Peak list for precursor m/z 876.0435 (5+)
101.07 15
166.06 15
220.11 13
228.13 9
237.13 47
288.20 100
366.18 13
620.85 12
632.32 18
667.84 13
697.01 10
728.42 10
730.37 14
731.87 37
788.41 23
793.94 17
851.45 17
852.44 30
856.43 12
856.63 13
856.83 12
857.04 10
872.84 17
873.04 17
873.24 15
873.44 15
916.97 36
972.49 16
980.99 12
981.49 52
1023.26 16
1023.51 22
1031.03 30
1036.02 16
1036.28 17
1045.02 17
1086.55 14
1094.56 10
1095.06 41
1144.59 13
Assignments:
ion	m/z
y2	288.20
y11(2+)	620.85
y13(2+)	728.42
y14(2+)	793.94
y15(2+)	851.45
y17(2+)	981.49
y18(2+)	1031.03
y19(2+)	1095.06
y19(3+)	730.37
y20(2+)	1144.59
b2	237.13
b3	366.18
b10(2+)	632.32
b11(2+)	667.84
b12(2+)	731.87
b13(2+)	788.41
b14(2+)	852.44
b15(2+)	916.97
b16(2+)	980.99
b17(2+)	1045.02
b17(3+)	697.01
b18(2+)	1094.56
y19-17(2+)	1086.55
b17-18(2+)	1036.02
internal-QV	228.13
immonium Q	101.07
Proposed peptide: VHEEEIRELQAQLQEQQVQVEMDMSKPDLTAALRDIR
Match confidence: 0.99
Runners-up: none found
Modified residues: none
Molecular formula: C184H307N55O64S2
Mass error: -2.0 ppm
Share of listed intensity explained: 75%
Organism: Homo sapiens
Order not fixed by the main ion series: V1-H2, E4-Q10, E21-M22, S25-K26, P27-D35, I36-R37

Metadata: The sample was taken from Homo sapiens. The sample: run type: fraction series; material: ureter tissue; clinical group: healthy; extract: whole tissue protein extract, OFFGel isoelectric focusing prefractionation, tryptic digest; method: Q Exactive, 120 min reversed-phase gradient, DDA; fraction: OFFGel fraction 4. Enzyme used for proteolysis: trypsin. Fragmentation by HCD.